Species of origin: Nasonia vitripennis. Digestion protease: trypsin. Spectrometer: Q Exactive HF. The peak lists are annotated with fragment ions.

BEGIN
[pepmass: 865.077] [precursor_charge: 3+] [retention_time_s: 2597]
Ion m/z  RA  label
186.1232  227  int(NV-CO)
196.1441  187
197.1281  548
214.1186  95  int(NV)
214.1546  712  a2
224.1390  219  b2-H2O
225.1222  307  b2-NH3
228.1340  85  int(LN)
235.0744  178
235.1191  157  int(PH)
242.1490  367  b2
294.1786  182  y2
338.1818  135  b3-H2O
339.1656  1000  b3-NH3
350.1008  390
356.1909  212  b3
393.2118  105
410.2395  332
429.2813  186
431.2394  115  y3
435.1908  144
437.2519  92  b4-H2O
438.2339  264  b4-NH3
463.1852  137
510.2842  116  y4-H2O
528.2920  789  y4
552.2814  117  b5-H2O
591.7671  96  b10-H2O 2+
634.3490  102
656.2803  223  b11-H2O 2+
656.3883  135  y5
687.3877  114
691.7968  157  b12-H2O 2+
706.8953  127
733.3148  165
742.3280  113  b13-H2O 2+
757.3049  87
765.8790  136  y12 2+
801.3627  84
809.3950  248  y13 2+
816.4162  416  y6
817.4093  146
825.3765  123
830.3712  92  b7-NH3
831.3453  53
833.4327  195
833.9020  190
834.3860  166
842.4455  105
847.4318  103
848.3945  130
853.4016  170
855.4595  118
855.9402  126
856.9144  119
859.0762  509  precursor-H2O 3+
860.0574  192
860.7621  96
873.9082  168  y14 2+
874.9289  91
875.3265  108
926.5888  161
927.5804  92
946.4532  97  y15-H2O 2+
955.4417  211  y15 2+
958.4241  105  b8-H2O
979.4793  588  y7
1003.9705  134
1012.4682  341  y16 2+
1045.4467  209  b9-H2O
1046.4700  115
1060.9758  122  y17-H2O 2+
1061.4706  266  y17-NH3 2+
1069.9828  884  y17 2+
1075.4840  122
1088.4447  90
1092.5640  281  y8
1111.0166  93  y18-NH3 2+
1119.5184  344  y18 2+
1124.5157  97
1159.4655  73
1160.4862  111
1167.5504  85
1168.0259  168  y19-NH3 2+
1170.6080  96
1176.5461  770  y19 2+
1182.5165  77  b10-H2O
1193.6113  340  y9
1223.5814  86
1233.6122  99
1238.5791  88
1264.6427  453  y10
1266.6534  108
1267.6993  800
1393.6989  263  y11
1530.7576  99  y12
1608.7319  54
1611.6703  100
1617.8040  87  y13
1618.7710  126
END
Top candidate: QLNVDNYESHEATLYC(cam)KPHFK
Posterior probability: 0.99
Mods: carbamidomethylation on C16 | Chemical formula: C115H169N31O36S | Calculated monoisotopic mass: 2592.2067 Da | Matched intensity: 63% | Bonds covered: 18 of 20 | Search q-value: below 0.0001 | Stretches of unproven order: Q1-L2, F20-K21